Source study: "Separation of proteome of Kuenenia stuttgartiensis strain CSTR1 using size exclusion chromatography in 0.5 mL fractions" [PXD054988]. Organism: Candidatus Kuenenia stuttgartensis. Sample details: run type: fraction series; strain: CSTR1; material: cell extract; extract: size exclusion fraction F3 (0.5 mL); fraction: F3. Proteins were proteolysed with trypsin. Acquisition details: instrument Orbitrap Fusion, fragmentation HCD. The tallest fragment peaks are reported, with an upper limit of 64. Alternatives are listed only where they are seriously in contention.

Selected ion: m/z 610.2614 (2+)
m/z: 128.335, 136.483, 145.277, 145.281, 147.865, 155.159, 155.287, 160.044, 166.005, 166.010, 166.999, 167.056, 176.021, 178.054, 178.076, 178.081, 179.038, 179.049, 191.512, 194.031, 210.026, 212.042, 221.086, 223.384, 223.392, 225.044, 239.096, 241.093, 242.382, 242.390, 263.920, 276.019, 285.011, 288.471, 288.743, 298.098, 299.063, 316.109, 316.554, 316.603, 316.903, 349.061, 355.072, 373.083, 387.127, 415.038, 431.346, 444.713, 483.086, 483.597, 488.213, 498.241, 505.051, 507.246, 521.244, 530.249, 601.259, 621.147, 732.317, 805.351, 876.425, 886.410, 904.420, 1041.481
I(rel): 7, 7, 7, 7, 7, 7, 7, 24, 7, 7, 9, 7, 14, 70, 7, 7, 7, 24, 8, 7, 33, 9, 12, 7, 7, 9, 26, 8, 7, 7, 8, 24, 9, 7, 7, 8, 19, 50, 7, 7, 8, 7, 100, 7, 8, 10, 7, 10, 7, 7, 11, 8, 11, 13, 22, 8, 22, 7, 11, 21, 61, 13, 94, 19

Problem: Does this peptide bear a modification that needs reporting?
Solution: Yes - carbamidomethylation on C10.

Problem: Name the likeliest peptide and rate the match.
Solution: ESDRPGYVHC[+57.0215] 99%

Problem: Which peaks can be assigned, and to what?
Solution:
m/z 904.420: b8
m/z 876.425: a8
m/z 316.109: y2
m/z 179.049: y1
m/z 521.244: b9 2+
m/z 601.259: precursor-H2O 2+
m/z 805.351: b7
m/z 1041.481: b9
m/z 886.410: b8-H2O
m/z 488.213: b4
m/z 732.317: y6
m/z 444.713: y7 2+
m/z 298.098: y2-H2O

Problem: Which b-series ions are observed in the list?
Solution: b4, b7, b8 and b9.

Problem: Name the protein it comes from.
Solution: 50S ribosomal protein L17 (rplQ, Q1Q167, Kuenenia stuttgartiensis), residues 63 to 72.